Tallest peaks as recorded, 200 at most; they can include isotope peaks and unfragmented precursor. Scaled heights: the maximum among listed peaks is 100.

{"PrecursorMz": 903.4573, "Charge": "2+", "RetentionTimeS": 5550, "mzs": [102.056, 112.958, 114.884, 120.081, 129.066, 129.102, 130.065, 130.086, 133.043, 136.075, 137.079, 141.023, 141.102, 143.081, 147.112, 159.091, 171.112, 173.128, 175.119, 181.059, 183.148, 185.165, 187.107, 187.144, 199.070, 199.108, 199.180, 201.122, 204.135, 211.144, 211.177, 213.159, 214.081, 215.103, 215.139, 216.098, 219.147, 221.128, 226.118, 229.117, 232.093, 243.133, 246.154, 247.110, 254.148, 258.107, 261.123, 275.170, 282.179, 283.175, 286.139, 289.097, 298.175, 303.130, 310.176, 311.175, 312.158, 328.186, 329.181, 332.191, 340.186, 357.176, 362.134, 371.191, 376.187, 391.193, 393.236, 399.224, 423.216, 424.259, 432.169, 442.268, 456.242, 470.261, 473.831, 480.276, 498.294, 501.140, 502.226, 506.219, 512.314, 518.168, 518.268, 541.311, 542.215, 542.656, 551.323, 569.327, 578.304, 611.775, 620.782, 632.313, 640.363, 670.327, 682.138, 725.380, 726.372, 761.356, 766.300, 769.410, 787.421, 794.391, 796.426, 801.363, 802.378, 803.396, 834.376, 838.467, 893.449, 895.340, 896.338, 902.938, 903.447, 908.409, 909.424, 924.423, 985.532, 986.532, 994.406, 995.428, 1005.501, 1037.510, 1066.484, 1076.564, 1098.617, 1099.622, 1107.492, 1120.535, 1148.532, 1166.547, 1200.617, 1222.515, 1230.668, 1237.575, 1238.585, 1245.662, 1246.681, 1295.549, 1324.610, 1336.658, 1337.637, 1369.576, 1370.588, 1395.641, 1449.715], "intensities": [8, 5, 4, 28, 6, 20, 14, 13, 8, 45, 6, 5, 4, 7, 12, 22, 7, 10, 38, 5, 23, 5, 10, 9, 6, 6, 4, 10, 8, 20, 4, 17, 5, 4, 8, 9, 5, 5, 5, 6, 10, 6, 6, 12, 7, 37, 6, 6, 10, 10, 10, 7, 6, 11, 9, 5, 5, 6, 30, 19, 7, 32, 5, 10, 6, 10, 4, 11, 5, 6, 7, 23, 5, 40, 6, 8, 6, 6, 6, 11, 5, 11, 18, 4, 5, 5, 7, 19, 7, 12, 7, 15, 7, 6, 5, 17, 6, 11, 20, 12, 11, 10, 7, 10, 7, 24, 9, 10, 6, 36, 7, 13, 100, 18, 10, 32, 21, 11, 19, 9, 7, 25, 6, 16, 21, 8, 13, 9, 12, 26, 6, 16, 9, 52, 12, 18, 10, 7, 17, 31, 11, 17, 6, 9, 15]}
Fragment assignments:
mz,ion
147.11,y1 +K
204.14,y2 +G
275.17,y3 +A
332.19,y4 +G
518.27,y5 +W
632.31,y6 +N
761.36,y7 +E
924.42,y8 +Y
1037.51,y9 +I
1166.55,y10 +E
1237.58,y11 +A
1336.66,y12 +V
1449.72,y13 +L
725.38,y13++
143.08,b2 +AA
258.11,b3 +D
357.18,b4 +V
470.26,b5 +L
569.33,b6 +V
640.36,b7 +A
769.41,b8 +E
129.10,y1-H2O
130.09,y1-NH3
187.11,y2-NH3
1148.53,y10-H2O
551.32,b6-H2O
329.18,a4
442.27,a5
286.14,internal-ADV
328.19,internal-DVL
399.22,internal-ADVL
102.06,immonium E
136.08,immonium Y
159.09,immonium W
137.08,immonium Y M+1
1238.59,y11 M+1
Proposed sequence: AADVLVAEIYENWGAGK 99%
PTMs: none | Mass error: +0.3 ppm | Share of listed intensity explained: 37% | Cleavages seen: 15 of 16 | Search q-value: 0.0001 | Residues the ladder does not order: none

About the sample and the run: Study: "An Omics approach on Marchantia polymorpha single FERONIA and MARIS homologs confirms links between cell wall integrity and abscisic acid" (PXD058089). Source organism: Marchantia polymorpha. Recorded for this sample: run type: fraction series; material: thallus with rhizoids; pooled conditions: Tak-1, Tak-2, Mpfer-1, Mpmri-1; extract: strong cation exchange fractionation; fraction: SCX fraction 7. Protein digestion was performed with trypsin. Acquired on Q Exactive Plus with HCD.